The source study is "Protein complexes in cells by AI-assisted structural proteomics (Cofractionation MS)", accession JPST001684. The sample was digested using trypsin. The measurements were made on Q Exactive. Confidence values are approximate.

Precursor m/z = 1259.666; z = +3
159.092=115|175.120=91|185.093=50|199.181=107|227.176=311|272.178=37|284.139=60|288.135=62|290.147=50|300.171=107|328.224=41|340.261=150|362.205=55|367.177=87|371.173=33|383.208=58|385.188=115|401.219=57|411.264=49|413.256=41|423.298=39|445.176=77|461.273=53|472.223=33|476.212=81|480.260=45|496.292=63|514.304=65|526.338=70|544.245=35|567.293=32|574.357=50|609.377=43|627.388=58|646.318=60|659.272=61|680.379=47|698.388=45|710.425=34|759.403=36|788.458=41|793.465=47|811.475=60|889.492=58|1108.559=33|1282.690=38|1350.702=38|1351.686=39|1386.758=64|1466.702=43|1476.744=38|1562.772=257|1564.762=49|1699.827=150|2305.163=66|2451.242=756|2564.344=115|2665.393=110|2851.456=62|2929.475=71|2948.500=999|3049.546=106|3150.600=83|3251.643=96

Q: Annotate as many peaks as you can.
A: y1 +R (175.12), y2 +D (290.15), y4 +GE (476.21), y6 +AV (646.32), y7 +I (759.40), y10 +YSV (1108.56), y12 +LE (1350.70), y14 +PD (1562.77), y15 +H (1699.83), y23 (2451.24), y24 +I (2564.34), y24++ (1282.69), y25 +T (2665.39), y26 +W (2851.46), y27 +P (2948.50), y28 +T (3049.55), y29 +T (3150.60), y30 +T (3251.64), b2 +II (227.18), b3 +I (340.26), b4 +W (526.34), b5 +T (627.39), b5-H2O (609.38), b6-H2O (710.43), b7-H2O (811.48), a2 (199.18), internal IW-CO (272.18), internal PW (284.14), internal WT (288.14), internal IW (300.17), internal TPW-H2O (367.18), internal IWT-H2O (383.21), internal TPW (385.19), internal IWT (401.22), internal IIW (413.26), internal IIWT (514.30), imm. W (159.09)

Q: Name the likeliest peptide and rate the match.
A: IIIWTTTPWTIPANLGISVHPDLEYSVIAVGEDR - 0.99

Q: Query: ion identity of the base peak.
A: Identity of m/z 2948.500: y27 - the last 27 residues (PWTIPANLGISVHPDLEYSVIAVGEDR), charge 1+.

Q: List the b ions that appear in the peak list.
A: b2, b3, b4 and b5.

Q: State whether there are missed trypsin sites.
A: No.

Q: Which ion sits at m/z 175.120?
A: The peak at m/z 175.120 is y1: the last residue (R), charge 1+.